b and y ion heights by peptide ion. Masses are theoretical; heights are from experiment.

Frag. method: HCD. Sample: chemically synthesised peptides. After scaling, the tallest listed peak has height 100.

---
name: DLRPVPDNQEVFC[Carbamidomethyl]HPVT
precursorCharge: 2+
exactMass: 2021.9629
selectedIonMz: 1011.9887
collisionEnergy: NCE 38
mz: [1410.701, 1263.633, 1164.564, 1035.522, 907.463, 793.420, 760.345, 678.393, 632.320, 613.276, 582.786, 581.341, 518.265, 454.235, 453.246, 385.219, 316.187, 229.118, 219.134, 110.071]
y: [3, 7, 20, 5, 6, 31, 1, 9, 4, 2, 12, 34, 11, 4, 3, 21, 25, 5, 6, 100]
ion: ["b12", "b11", "b10", "b9", "b8", "b7", "y6", "b6", "b11^2+", "y5", "b10^2+", "b5", "b9^2+", "b8^2+", "y4", "b3", "y3", "b2", "y2", "imm H"]

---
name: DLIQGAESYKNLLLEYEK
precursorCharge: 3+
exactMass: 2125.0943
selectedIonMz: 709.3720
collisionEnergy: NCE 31
mz: [1656.848, 1528.789, 1399.747, 1312.715, 1149.651, 1021.556, 949.499, 907.513, 892.957, 828.928, 800.417, 794.429, 764.898, 700.377, 681.345, 656.861, 575.329, 568.261, 439.219, 342.202, 276.155, 229.118, 147.113]
y: [2, 2, 5, 4, 9, 16, 38, 8, 50, 83, 8, 21, 8, 8, 24, 2, 3, 18, 30, 20, 14, 100, 15]
ion: ["y14", "y12", "y11", "y10", "y9", "y8", "y16^2+", "y7", "y15^2+", "y14^2+", "y13^2+", "y6", "y12^2+", "y11^2+", "y5", "y10^2+", "y9^2+", "y4", "y3", "b3", "y2", "b2", "y1"]

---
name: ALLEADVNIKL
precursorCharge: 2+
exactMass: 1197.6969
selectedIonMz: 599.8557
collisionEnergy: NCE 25
mz: [1067.609, 1014.583, 939.515, 901.499, 826.430, 772.456, 712.388, 701.419, 613.319, 586.392, 564.337, 534.308, 507.795, 498.292, 487.324, 451.253, 427.255, 373.281, 298.213, 260.197, 185.128, 132.102]
y: [5, 90, 17, 100, 6, 82, 4, 28, 4, 11, 6, 15, 64, 5, 12, 2, 15, 4, 31, 28, 70, 7]
ion: ["b10", "y9", "b9", "y8", "b8", "y7", "b7", "y6", "b6", "y5", "y10^2+", "b10^2+", "y9^2+", "b5", "y4", "y8^2+", "b4", "y3", "b3", "y2", "b2", "y1"]

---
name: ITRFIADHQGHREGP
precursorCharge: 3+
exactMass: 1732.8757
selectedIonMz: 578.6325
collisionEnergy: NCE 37
mz: [954.516, 917.434, 817.457, 810.903, 809.914, 780.375, 702.430, 682.329, 652.316, 631.393, 595.295, 570.301, 541.791, 518.309, 477.761, 459.220, 458.236, 390.691, 371.240, 298.151, 215.139, 173.092, 116.071]
y: [15, 4, 100, 2, 2, 34, 8, 3, 84, 6, 16, 3, 11, 4, 18, 19, 11, 3, 6, 4, 3, 7, 17]
ion: ["b8", "y8", "b7", "y14^2+", "b14^2+", "y7", "b6", "y12^2+", "y6", "b5", "y5", "b10^2+", "b9^2+", "b4", "b8^2+", "y8^2+", "y4", "y7^2+", "b3", "y5^2+", "b2", "y2", "y1"]

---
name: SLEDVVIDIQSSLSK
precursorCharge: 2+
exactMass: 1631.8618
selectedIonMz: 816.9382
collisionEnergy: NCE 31
mz: [1432.753, 1303.710, 1188.683, 1089.615, 990.547, 877.463, 871.441, 762.436, 756.414, 649.352, 643.330, 544.261, 521.293, 445.193, 434.261, 347.229, 330.166, 234.145, 201.123, 147.113]
y: [11, 20, 16, 100, 99, 63, 3, 22, 3, 18, 15, 34, 17, 44, 9, 4, 13, 8, 40, 4]
ion: ["y13", "y12", "y11", "y10", "y9", "y8", "b8", "y7", "b7", "y6", "b6", "b5", "y5", "b4", "y4", "y3", "b3", "y2", "b2", "y1"]

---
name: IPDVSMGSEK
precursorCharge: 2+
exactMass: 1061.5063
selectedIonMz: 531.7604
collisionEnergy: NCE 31
mz: [949.430, 852.377, 737.350, 638.281, 551.249, 475.218, 420.209, 363.187, 326.171, 276.155, 211.144, 147.113]
y: [36, 43, 23, 23, 8, 100, 7, 1, 3, 2, 3, 4]
ion: ["y9", "y8", "y7", "y6", "y5", "y9^2+", "y4", "y3", "b3", "y2", "b2", "y1"]

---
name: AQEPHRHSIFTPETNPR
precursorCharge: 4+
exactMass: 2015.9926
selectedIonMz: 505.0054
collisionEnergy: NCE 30
mz: [1056.533, 943.449, 765.876, 719.358, 713.358, 701.355, 652.828, 616.305, 602.305, 582.617, 563.257, 531.274, 528.770, 487.262, 472.228, 467.906, 435.555, 428.712, 407.706, 401.872, 386.215, 357.182, 352.849, 329.146, 286.144, 272.172, 244.135, 200.103, 193.611, 175.119, 136.589]
y: [1, 2, 9, 2, 24, 1, 45, 25, 53, 2, 1, 1, 39, 100, 40, 2, 5, 6, 1, 3, 30, 52, 2, 9, 1, 70, 4, 20, 1, 15, 2]
ion: ["b9", "b8", "b13^2+", "b6", "y6", "b12^2+", "b11^2+", "y5", "b10^2+", "b15^3+", "b5", "y13^3+", "b9^2+", "y4", "b8^2+", "b12^3+", "b11^3+", "b7^2+", "y7^2+", "b10^3+", "y3", "y6^2+", "b9^3+", "b3", "b7^3+", "y2", "y4^2+", "b2", "y3^2+", "y1", "y2^2+"]

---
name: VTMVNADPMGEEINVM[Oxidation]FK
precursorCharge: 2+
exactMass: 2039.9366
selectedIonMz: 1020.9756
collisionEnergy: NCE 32
mz: [1610.719, 1496.676, 1425.639, 1310.612, 1213.559, 1082.519, 1025.497, 896.455, 767.412, 731.339, 713.323, 655.810, 654.328, 616.312, 545.275, 540.285, 441.217, 431.232, 332.164, 294.181, 201.123, 147.113]
y: [6, 9, 21, 100, 7, 28, 6, 13, 17, 18, 7, 20, 34, 17, 10, 16, 40, 26, 45, 13, 23, 6]
ion: ["y14", "y13", "y12", "y11", "y10", "y9", "y8", "y7", "y6", "b7", "y12^2+", "y11^2+", "y5", "b6", "b5", "y4", "y3", "b4", "b3", "y2", "b2", "y1"]

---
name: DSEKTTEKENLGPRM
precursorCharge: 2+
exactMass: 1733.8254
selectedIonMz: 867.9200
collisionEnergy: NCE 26
mz: [1275.636, 1174.589, 944.498, 816.403, 810.406, 793.394, 791.342, 766.891, 702.369, 687.361, 561.251, 460.234]
y: [50, 33, 33, 33, 100, 17, 17, 17, 50, 17, 17, 33]
ion: ["y11", "y10", "y8", "y7", "y14^2+", "b14^2+", "b7", "y13^2+", "y12^2+", "y6", "b5", "y4"]

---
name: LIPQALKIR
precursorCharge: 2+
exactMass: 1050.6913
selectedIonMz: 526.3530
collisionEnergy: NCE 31
mz: [825.531, 728.478, 600.419, 529.382, 469.811, 416.298, 413.269, 364.742, 227.175, 175.119]
y: [40, 6, 14, 3, 2, 2, 100, 3, 5, 2]
ion: ["y7", "y6", "y5", "y4", "y8^2+", "y3", "y7^2+", "y6^2+", "b2", "y1"]